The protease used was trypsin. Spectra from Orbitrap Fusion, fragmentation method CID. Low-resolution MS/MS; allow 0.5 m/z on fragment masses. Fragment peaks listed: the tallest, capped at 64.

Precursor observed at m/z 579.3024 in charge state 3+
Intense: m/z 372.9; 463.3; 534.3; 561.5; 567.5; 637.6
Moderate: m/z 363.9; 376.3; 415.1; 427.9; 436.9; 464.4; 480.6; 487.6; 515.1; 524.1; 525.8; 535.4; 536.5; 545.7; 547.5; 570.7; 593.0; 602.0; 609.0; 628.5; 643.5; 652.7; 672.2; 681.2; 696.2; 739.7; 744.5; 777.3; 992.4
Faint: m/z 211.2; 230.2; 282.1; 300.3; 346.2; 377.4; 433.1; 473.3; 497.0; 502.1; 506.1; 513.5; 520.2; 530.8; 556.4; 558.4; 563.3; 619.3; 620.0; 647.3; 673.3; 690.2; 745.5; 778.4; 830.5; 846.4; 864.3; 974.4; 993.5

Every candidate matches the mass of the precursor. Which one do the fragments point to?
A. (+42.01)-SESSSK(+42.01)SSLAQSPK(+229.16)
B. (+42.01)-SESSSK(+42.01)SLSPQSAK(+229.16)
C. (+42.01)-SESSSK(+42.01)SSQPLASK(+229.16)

Chosen: C ((+42.01)-SESSSK(+42.01)SSQPLASK(+229.16)). Compare the matched b and y ions: 16 for A, 16 for B and 25 for C.

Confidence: 0.99
Fragment matches:
  376.3 y1
  463.3 y2
  534.3 y3
  744.5 y5
  372.9 y5^2
  436.9 y6^2
  480.6 y7^2
  524.1 y8^2
  609.0 y9^2
  652.7 y10^2
  696.2 y11^2
  739.7 y12^2
  433.1 b4
  520.2 b5
  690.2 b6
  777.3 b7
  864.3 b8
  992.4 b9
  497.0 b9^2
  545.7 b10^2
  602.0 b11^2
  637.6 b12^2
  681.2 b13^2
  643.5 y10-H2O^2
  415.1 b4-H2O
  502.1 b5-H2O
  846.4 b8-H2O
  974.4 b9-H2O
  593.0 b11-H2O^2
  628.5 b12-H2O^2
  377.4 y1 iso1
  464.4 y2 iso1
  535.4 y3 iso1
  745.5 y5 iso1
  778.4 b7 iso1
  993.5 b9 iso1